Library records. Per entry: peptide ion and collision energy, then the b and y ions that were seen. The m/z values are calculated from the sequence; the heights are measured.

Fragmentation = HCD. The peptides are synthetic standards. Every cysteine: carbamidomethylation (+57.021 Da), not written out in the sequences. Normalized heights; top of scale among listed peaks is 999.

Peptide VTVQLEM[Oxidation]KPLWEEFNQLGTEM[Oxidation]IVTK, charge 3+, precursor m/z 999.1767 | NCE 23
147.113  78 = y_1
201.123  71 = b_2
248.160  266 = y_2
347.229  163 = y_3
428.250  91 = b_4
460.313  47 = y_4
504.276  23 = y_9^2
541.334  94 = b_5
568.305  19 = y_10^2
607.348  64 = y_5
625.326  47 = y_11^2
670.377  57 = b_6
671.365  59 = b_11^2
698.861  34 = y_12^2
735.887  78 = b_12^2
736.391  192 = y_6
763.382  25 = y_13^2
800.408  193 = b_13^2
817.412  63 = b_7
827.903  18 = y_14^2
837.439  150 = y_7
873.942  91 = b_14^2
894.460  999 = y_8
920.943  26 = y_15^2
930.964  105 = b_15^2
945.507  112 = b_8
977.485  22 = y_16^2
994.993  324 = b_16^2
1007.544  450 = y_9
1026.011  42 = y_17^2
1051.535  196 = b_17^2
1090.059  34 = y_18^2
1130.570  13 = b_19^2
1135.603  125 = y_10
1155.644  104 = b_10
1163.577  34 = y_19^2
1228.098  67 = y_20^2
1249.646  164 = y_11
1268.609  18 = b_21^2
1284.640  67 = y_21^2
1325.151  13 = b_22^2
1341.724  90 = b_11
1348.669  40 = y_22^2
1374.685  22 = b_23^2
1396.714  78 = y_12
1398.203  23 = y_23^2
1470.766  52 = b_12
1525.757  34 = y_13
1599.809  49 = b_13
1654.799  18 = y_14
1746.877  26 = b_14
1860.920  13 = b_15

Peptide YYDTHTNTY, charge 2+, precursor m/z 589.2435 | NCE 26
182.081  462 = y_1
283.129  236 = y_2
327.134  237 = b_2
442.161  65 = b_3
448.183  60 = b_7^2
498.707  162 = b_8^2
507.712  42 = y_8^2
635.278  91 = y_5
680.267  54 = b_5
736.326  139 = y_6
781.315  82 = b_6
851.353  999 = y_7
895.358  214 = b_7
996.406  421 = b_8
1014.416  474 = y_8

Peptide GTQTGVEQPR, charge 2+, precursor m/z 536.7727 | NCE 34
159.076  132 = b_2
175.119  76 = y_1
272.172  449 = y_2
287.135  63 = b_3
388.183  72 = b_4
400.230  273 = y_3
445.204  13 = b_5
529.273  647 = y_4
628.341  270 = y_5
685.363  999 = y_6
786.410  966 = y_7
898.427  50 = b_9
914.469  122 = y_8

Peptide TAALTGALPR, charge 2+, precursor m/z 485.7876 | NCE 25
173.092  505 = b_2
175.119  60 = y_1
244.129  645 = b_3
272.172  152 = y_2
307.685  48 = y_6^2
357.213  154 = b_4
364.227  34 = y_7^2
385.256  44 = y_3
399.745  41 = y_8^2
456.293  83 = y_4
458.261  123 = b_5
513.314  560 = y_5
586.320  39 = b_7
614.362  999 = y_6
727.446  396 = y_7
798.483  538 = y_8

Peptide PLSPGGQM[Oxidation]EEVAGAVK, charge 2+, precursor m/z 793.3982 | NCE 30
147.113  119 = y_1
211.144  238 = b_2
246.181  79 = y_2
298.176  362 = b_3
317.218  28 = y_3
374.240  64 = y_4
445.277  95 = y_5
544.345  57 = y_6
644.814  999 = y_13^2
688.330  462 = y_14^2
802.430  44 = y_8
949.466  56 = y_9
1042.451  38 = b_10
1077.525  36 = y_10
1134.546  52 = y_11
1191.567  88 = y_12
1288.620  256 = y_13
1375.652  104 = y_14

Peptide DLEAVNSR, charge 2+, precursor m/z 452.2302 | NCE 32
175.119  77 = y_1
229.118  417 = b_2
238.135  24 = y_4^2
262.151  80 = y_2
273.653  3 = y_5^2
358.161  119 = b_3
376.194  300 = y_3
394.717  1 = y_7^2
429.198  31 = b_4
475.262  356 = y_4
546.299  859 = y_5
675.342  999 = y_6
788.426  3 = y_7

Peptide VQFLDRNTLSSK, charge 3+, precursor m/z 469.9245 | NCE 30
147.113  475 = y_1
228.134  311 = b_2
234.145  177 = y_2
321.177  128 = y_3
403.230  101 = y_7^2
460.743  93 = y_8^2
517.285  126 = y_9^2
587.814  31 = b_10^2
590.820  999 = y_10^2
654.849  248 = y_11^2
920.480  46 = y_8

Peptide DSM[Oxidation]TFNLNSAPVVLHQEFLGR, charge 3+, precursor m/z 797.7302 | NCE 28
175.119  481 = y_1
232.140  132 = y_2
350.102  389 = b_3
443.730  86 = y_7^2
451.149  233 = b_4
500.272  159 = y_8^2
549.806  120 = y_9^2
621.336  147 = y_5
647.867  896 = y_11^2
683.385  306 = y_12^2
726.902  600 = y_13^2
749.394  185 = y_6
783.923  939 = y_14^2
840.465  672 = y_15^2
886.453  508 = y_7
897.487  999 = y_16^2
971.021  435 = y_17^2
999.537  326 = y_8
1021.545  280 = y_18^2
1098.605  196 = y_9
1294.727  460 = y_11